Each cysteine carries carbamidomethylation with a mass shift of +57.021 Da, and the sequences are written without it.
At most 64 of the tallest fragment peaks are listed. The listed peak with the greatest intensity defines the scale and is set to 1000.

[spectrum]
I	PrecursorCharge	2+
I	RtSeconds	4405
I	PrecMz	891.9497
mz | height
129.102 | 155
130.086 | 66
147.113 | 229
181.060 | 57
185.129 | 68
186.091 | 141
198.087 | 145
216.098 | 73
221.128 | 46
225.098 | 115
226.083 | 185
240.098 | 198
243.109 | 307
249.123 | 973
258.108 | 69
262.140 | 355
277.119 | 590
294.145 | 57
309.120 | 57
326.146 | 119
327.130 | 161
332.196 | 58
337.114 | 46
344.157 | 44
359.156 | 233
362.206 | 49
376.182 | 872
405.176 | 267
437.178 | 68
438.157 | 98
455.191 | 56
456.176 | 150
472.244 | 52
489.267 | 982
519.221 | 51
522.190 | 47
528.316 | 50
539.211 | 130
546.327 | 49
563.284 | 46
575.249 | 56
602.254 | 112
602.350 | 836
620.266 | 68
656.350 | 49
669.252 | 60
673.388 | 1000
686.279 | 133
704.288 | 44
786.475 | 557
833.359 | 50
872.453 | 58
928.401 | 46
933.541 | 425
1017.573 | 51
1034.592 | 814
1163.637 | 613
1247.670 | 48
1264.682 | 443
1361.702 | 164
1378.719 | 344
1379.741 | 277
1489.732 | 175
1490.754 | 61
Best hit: FEQNTETFLALLNDK
Probability: 99%
Modifications: none
Formula: C80H123N19O27
Cleavages seen: 13 of 14
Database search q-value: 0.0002
Precursor neutral mass: 1781.885 Da
Fragment annotation: 673.388 is y6 | 489.267 is y4 | 249.123 is a2 | 376.182 is y3 | 602.350 is y5 | 1034.592 is y9 | 1163.637 is y10 | 277.119 is b2 | 786.475 is y7 | 1264.682 is y11 | 933.541 is y8 | 262.140 is y2 | 1378.719 is y12 | 243.109 is int. QN | 1379.741 is y12 M+1 | 405.176 is b3 | 359.156 is y3-NH3 | 147.113 is y1 | 240.098 is int. EQ-H2O | 1361.702 is y12-NH3 | 129.102 is y1-H2O | 198.087 is int. NT-H2O | 326.146 is int. QNT-H2O | 602.254 is b5-H2O | 216.098 is int. NT | 258.108 is int. EQ | 620.266 is b5 | 185.129 is int. LA | 130.086 is y1-NH3 | 332.196 is int. FLA | 472.244 is y4-NH3 | 519.221 is b4 | 1017.573 is y9-NH3 | 362.206 is int. TFL | 344.157 is int. QNT

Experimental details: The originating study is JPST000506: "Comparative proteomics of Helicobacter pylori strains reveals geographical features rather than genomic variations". Recorded for this sample: organism: Helicobacter pylori. Proteins were digested with trypsin.